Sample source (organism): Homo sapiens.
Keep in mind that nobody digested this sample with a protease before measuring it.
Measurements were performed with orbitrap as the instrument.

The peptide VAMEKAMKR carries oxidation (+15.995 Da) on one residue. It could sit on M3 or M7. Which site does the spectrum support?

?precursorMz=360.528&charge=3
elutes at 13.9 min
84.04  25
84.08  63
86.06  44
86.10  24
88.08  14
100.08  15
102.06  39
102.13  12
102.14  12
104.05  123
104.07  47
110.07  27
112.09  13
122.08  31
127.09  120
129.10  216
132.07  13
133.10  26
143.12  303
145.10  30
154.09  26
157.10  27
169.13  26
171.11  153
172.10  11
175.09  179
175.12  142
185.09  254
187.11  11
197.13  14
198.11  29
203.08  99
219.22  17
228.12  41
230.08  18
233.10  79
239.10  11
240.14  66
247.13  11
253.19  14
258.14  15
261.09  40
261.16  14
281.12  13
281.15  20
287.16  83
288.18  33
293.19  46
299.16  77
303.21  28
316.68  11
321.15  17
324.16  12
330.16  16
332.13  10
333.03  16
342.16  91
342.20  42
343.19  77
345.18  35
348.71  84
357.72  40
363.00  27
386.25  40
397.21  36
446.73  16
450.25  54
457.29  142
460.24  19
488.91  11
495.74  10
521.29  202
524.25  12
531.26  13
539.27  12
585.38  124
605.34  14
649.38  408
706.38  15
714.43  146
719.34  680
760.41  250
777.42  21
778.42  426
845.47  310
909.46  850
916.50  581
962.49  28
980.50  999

The site is M7, that is, VAMEKAM(+15.99)KR. It is M7, and not M3, that fits y4 at 521.29, y5 at 649.38 and y6 at 778.42.

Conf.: firm, 99%
Fragment annotation: imm E-H2O = 84.04, imm K-NH3 = 84.08, imm E = 102.06, imm M = 104.05, imm R-NH3 = 112.09, a2 = 143.12, b2 = 171.11, int AM-CO = 175.09, y1 = 175.12, int AM = 203.08, int ME-CO = 233.10, int EK-H2O = 240.14, int EK = 258.14, int ME = 261.09, y2 = 303.21, y5-NH3++ = 316.68, int AME = 332.13, y3-CH4SO = 386.25, y3 = 450.25, y4-CH4SO = 457.29, y4 = 521.29, y5-CH4SO = 585.38, y5 = 649.38, y6-CH4SO = 714.43, y6-H2O = 760.41, y6 = 778.42, y7-CH4SO = 845.47, y7 = 909.46, y8-CH4SO = 916.50, y8-H2O = 962.49, y8 = 980.50